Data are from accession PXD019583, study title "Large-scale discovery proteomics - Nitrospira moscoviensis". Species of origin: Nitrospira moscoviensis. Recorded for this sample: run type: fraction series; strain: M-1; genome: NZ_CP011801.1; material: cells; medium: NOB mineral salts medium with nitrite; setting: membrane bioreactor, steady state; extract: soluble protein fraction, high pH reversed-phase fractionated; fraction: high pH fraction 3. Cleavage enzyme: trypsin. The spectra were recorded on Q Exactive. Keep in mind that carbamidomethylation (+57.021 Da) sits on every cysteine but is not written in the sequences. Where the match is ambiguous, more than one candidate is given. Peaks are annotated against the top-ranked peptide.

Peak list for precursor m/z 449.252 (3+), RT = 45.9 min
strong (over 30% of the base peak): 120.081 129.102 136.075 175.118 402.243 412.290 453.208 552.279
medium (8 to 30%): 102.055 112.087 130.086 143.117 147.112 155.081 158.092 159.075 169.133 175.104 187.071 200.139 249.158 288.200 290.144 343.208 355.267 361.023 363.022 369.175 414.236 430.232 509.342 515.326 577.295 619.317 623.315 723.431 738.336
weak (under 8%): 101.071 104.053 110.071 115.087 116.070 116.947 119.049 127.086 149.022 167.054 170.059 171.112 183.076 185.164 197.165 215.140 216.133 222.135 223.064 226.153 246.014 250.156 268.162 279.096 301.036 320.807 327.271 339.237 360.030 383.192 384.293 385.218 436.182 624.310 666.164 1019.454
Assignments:
- imm(R-NH3), 112.087
- int(GP-CO), 127.086
- imm(Y), 136.075
- int(LG-CO), 143.117
- int(GP), 155.081
- y1-NH3, 158.092
- int(DA-CO), 159.075
- b3-H2O++, 169.133
- int(LG), 171.112
- y1, 175.118
- int(DA), 187.071
- int(LGP), 268.162
- int(YD), 279.096
- y2, 290.144
- a3, 327.271
- b3, 355.267
- int(GPVD), 369.175
- int(PVDA), 383.192
- a4, 384.293
- b4, 412.290
- y3-NH3, 436.182
- y3, 453.208
- b5, 509.342
- y4, 552.279
- y5, 623.315
- b7, 723.431
- y6, 738.336
Candidate: KILGPVDAVYDR
Reliability: 0.99
Molecular formula: C61H100N16O18; Theoretical neutral mass: 1344.7402 Da; Explained intensity: 55%; Cleavages seen: 9 of 11; Precursor neutral mass: 1344.734 Da; Order not shown by the fragments: K1-L3